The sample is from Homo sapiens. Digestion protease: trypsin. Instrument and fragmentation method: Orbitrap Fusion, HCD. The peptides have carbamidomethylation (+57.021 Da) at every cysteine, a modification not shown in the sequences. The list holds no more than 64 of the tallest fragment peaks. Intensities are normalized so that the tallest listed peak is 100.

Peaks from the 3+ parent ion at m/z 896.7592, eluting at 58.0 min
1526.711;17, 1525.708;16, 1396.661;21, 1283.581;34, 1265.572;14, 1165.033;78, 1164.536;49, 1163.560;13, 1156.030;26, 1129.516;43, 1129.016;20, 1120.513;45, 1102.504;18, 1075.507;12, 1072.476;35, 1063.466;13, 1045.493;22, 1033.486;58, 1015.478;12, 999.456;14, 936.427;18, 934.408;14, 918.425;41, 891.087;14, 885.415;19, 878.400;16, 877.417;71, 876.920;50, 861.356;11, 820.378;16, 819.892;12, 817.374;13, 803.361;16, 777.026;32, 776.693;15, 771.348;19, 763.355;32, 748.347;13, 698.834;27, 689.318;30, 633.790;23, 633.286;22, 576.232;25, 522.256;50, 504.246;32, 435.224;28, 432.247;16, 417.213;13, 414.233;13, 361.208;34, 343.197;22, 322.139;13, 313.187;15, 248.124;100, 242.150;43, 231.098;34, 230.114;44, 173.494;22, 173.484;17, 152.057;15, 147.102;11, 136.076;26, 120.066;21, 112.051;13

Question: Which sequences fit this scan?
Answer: YGTISPEEGVSYLENLDEM(ox)IALQT
Match probability: 0.99

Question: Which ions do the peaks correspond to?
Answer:
120.07: y1
136.08: Imm-Y
230.11: y2-H2O
231.10: y2-NH3
242.15: int(LQ)
248.12: y2
313.19: int(ALQ)
322.14: b3
343.20: y3-H2O
361.21: y3
414.23: y4-H2O
417.21: b4-H2O
432.25: y4
435.22: b4
504.25: b5-H2O
522.26: b5
748.35: b7
891.09: p-NH3 3+
918.43: y8-H2O
934.41: b9
936.43: y8
1015.48: b10-H2O
1033.49: b10
1102.50: b11-H2O
1120.51: b11
1163.56: y10
1265.57: b12-H2O
1283.58: b12
1396.66: b13
1525.71: b14
1526.71: b14 M+1

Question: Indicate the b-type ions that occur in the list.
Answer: b3, b4, b5, b7, b9, b10, b11, b12, b13 and b14.